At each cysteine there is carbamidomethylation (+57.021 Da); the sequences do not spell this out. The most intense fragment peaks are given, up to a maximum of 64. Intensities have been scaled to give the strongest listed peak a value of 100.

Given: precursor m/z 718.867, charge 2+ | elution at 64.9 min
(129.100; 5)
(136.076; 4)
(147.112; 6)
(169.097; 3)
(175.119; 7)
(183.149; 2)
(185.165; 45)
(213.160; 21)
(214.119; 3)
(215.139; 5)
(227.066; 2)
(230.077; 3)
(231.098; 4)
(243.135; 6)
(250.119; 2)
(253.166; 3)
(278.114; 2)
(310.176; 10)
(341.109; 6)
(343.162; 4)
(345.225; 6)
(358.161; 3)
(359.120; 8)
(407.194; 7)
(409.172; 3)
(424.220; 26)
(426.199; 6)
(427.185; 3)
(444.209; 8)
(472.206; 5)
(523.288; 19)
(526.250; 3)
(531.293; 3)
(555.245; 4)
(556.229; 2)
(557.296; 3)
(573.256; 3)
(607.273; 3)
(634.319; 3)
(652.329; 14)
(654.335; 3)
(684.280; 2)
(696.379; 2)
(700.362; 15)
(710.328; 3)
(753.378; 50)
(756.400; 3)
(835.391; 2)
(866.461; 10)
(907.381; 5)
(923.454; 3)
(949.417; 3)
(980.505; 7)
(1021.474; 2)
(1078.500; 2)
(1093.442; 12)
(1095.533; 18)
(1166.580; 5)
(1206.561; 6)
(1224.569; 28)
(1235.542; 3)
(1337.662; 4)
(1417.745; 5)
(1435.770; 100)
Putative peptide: VLEDNITEVNYK
P(correct): 99%
Molecular formula: C63H101N15O23 | Theoretical neutral mass: 1435.7195 Da | Protein: Uncharacterized protein (g.24524, A0A1B6FXI1) | Location: 674-685 | Observed mass: 1435.719 Da
Ions assigned:
136.076: imm Y
147.112: y1
185.165: a2
213.160: b2
214.119: int. VN
215.139: int. IT
230.077: int. DN
231.098: int. TE
243.135: int. LE
250.119: int. NY-28
278.114: int. NY
310.176: y2
341.109: int. EDN-18
343.162: int. DNI
358.161: int. LED
359.120: int. EDN
407.194: y3-17
424.220: y3
444.209: int. DNIT
472.206: int. LEDN
523.288: y4
634.319: y5-18
652.329: y5
753.378: y6
866.461: y7
980.505: y8
1078.500: y9-17
1095.533: y9
1206.561: y10-18
1224.569: y10
1337.662: y11

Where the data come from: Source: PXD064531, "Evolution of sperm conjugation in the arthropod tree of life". Recorded for this sample: organism: Cuerna striata; material: spermatostyles (pooled from several males); extract: SDS-PAGE gel slice, in-gel tryptic digest; fraction: gel slice 3. Proteolytic enzyme: trypsin. The instrument used was Orbitrap Fusion Lumos.